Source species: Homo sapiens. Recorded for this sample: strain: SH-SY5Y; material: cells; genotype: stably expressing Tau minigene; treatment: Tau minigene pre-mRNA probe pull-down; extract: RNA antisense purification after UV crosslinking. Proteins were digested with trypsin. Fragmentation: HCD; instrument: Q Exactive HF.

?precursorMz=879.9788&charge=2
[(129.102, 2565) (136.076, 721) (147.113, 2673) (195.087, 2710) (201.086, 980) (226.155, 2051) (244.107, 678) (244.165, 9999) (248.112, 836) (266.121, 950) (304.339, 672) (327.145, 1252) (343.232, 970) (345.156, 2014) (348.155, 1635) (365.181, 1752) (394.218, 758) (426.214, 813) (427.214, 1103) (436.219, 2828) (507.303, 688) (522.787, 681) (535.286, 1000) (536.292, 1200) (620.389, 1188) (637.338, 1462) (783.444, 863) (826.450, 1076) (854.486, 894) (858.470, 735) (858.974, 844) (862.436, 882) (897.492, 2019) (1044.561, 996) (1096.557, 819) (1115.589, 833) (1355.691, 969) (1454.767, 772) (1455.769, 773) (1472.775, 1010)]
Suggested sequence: not identified
Measured neutral mass: 1757.943 Da